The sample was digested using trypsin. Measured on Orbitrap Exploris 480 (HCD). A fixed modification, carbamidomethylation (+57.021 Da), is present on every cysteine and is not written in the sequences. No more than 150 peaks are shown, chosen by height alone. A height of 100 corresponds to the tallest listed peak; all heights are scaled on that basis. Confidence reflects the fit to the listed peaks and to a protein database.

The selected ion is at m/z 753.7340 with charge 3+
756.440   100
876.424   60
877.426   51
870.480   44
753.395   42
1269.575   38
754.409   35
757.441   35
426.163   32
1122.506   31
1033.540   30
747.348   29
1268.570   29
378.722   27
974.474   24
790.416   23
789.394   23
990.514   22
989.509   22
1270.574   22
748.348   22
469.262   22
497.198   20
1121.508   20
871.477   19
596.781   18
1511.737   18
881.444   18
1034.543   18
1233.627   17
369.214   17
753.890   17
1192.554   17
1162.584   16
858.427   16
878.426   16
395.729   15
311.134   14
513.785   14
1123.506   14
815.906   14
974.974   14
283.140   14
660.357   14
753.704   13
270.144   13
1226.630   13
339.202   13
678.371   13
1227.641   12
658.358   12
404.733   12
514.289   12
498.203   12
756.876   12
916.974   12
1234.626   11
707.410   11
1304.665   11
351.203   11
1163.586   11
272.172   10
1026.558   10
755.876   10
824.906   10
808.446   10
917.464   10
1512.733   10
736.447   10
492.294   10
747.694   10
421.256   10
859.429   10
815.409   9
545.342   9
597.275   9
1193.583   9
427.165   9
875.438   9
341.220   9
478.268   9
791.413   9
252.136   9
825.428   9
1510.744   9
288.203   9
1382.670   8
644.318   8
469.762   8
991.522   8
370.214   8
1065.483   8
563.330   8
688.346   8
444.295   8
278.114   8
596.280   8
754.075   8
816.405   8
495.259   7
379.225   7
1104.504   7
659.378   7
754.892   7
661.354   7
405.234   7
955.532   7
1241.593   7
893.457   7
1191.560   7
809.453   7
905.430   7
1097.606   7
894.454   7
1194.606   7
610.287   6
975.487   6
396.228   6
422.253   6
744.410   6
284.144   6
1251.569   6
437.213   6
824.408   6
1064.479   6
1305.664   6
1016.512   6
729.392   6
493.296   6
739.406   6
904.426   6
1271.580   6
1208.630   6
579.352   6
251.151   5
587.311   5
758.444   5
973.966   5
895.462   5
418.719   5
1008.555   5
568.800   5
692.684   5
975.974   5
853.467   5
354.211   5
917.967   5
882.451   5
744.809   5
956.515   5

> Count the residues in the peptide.
Number of residues: 21.

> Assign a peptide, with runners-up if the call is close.
PATVPLQTFAAEYNPNTGVLR
Confidence: confident, 99%

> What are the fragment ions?
- 252.136: b3-18
- 270.144: b3
- 288.203: y2
- 339.202: int PLQ
- 341.220: a4
- 351.203: b4-18
- 369.214: b4
- 370.214: b4 isotope
- 378.722: y7^2+
- 379.225: y7^2+ isotope
- 444.295: y4
- 545.342: y5
- 579.352: b6
- 644.318: y12-17^2+
- 658.358: int PLQTFA
- 659.378: y6
- 707.410: b7
- 739.406: y7-17
- 756.440: y7
- 757.441: y7 isotope
- 758.444: y7 2nd isotope
- 808.446: b8
- 809.453: b8 isotope
- 853.467: y8-17
- 870.480: y8
- 871.477: y8 isotope
- 955.532: b9
- 1008.555: b10-18
- 1016.512: y9-17
- 1026.558: b10
- 1033.540: y9
- 1034.543: y9 isotope
- 1097.606: b11
- 1162.584: y10
- 1163.586: y10 isotope
- 1208.630: b12-18
- 1226.630: b12
- 1227.641: b12 isotope
- 1233.627: y11
- 1234.626: y11 isotope
- 1304.665: y12
- 1305.664: y12 isotope